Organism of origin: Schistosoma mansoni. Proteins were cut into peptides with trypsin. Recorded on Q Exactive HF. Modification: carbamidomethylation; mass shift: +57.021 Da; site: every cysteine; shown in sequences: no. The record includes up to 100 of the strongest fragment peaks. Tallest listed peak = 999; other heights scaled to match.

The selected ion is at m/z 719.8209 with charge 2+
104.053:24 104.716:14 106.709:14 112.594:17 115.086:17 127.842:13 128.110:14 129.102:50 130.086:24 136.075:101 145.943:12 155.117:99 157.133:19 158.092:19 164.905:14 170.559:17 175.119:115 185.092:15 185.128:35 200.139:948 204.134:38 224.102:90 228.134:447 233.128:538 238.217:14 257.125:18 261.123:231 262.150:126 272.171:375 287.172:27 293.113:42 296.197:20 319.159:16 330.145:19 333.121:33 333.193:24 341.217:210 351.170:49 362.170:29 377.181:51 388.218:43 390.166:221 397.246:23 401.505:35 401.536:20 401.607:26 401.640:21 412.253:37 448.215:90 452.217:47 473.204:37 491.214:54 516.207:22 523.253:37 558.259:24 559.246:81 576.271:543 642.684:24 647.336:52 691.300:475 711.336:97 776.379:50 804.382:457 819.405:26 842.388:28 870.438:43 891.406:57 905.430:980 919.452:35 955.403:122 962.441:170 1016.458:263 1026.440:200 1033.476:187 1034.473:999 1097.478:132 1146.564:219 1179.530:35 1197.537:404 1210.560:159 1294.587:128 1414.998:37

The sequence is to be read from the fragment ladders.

For the precursor at m/z 719.8209 in charge state 2+, the neutral mass is 1437.627 Da.

y series, reading in from the C-terminus, initial value water plus a proton (19.018):
y1 175.119: +156.101 = R
y2 262.150: +87.031 = S
y 448.215: +186.065 = possibly W, or A + D, or E + G (order not shown)
y 576.271: +128.056 = Q
y 691.300: +115.029 = D
y 804.382: +113.082 = L/I
y 905.430: +101.048 = T
y 1034.473: +129.043 = E
y 1197.537: +163.064 = Y
y 1294.587: +97.050 = P
Remaining mass between the last y ion and MH+: 144.05 = possibly G + S (order not shown)

Putting the steps together: [144.05]PYETLDQ[186.065]SR. This is not a full sequence. I and L are not distinguished.

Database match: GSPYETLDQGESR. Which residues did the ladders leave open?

144.05 = GS (calculated 144.053)
186.065 = GE (calculated 186.064)
The whole peptide comes to 1437.637 Da, against 1437.627 measured.

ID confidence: 90%
Peak assignments:
1034.473  y9
905.430  y8
576.271  y5
233.128  int. PY-CO
691.300  y6
804.382  y7
1197.537  y10
1016.458  y9-H2O
261.123  int. PY
390.166  int. PYE
1294.587  y11
262.150  y2
175.119  y1
136.075  imm(Y)
224.102  b3-H2O
448.215  y4
559.246  y5-NH3
491.214  int. PYET
293.113  int. YE
1179.530  y10-H2O
558.259  y5-H2O
516.207  b5-H2O
158.092  y1-NH3
185.092  int. SP